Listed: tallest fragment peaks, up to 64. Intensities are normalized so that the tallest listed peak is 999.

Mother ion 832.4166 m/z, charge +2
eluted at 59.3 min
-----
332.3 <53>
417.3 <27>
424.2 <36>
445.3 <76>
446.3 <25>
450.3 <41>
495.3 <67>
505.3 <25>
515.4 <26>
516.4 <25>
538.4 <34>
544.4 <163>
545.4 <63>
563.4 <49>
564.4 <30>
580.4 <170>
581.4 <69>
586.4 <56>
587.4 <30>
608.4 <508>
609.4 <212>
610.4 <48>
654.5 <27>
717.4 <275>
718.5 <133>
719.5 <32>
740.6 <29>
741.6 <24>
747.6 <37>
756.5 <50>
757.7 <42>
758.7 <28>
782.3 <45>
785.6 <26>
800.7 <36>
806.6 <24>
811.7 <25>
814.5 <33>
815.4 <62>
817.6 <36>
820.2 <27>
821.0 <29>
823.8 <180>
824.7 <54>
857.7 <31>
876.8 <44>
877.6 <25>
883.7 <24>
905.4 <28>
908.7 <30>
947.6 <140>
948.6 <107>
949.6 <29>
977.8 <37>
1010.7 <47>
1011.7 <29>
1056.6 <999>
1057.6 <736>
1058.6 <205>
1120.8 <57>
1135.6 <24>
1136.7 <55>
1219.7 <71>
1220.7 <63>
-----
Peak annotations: y4 (505.3), y6 (717.4), y9 (1056.6), y10 (1219.7), b3 (332.3), b4 (445.3), b5 (608.4), b8 (947.6), a4 (417.3), a5 (580.4), p-H2O²⁺ (823.8), b4+i (446.3), b5+i (609.4), y6+i (718.5), b8+i (948.6), y9+i (1057.6), y10+i (1220.7)
Likeliest peptide: LAM(ox)LYPEIPDMQAR (90%)
Error: +4.6 ppm
Backbone bonds with an ion: 5 of 13
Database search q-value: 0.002
Measured neutral mass: 1662.819 Da
Residues whose order the peaks leave open: L1-M3, P6-I8, P9-D10, M11-R14

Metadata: The biological material was derived from Cutibacterium granulosum DSM 20700. Enzyme: trypsin. Spectra from Orbitrap Fusion Lumos, fragmentation method CID. Fragments were measured at unit resolution, so match them within 0.5 m/z.